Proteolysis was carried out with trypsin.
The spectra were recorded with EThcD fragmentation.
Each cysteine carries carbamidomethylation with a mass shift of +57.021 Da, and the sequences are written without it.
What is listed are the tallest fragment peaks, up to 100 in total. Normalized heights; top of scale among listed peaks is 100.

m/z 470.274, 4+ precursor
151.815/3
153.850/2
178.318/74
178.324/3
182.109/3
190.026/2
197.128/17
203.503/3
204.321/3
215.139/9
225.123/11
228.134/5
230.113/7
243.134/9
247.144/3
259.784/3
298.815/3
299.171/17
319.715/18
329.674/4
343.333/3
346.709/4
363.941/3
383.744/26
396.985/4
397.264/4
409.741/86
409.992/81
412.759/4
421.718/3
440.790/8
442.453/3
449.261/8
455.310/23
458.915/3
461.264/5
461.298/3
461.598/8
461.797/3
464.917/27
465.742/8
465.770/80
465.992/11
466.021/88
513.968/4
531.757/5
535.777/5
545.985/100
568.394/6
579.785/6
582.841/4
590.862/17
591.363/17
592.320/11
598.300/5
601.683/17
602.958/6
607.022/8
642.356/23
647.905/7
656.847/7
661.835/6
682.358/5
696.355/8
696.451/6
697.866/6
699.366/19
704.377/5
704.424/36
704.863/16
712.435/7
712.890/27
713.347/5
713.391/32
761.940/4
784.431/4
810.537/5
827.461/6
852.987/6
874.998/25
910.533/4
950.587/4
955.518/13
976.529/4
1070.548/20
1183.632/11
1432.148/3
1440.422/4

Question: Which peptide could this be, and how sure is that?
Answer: EIPDNIKQDLQIKPVK, probability 99%

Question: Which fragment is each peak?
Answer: PV internal = 197.13, a2 = 215.14, b2-H2O = 225.12, NI internal = 228.13, b2 = 243.13, y14^4 = 409.74, y14^4 13C = 409.99, z4 = 455.31, parent-H2O^4 = 465.77, parent-NH3^4 = 466.02, c9^2 = 535.78, y14^3 = 545.99, z5 = 568.39, z10^2 = 590.86, z10^2 13C = 591.36, c10^2 = 592.32, z6 = 696.45, c6 = 699.37, b12^2 = 704.38, z12^2 = 704.42, y12^2 = 712.44, c12^2 = 712.89, c12^2 13C = 713.39, z13^2 = 761.94, c7 = 827.46, c15^2 = 875.00, c8 = 955.52, c9 = 1070.55, c10 = 1183.63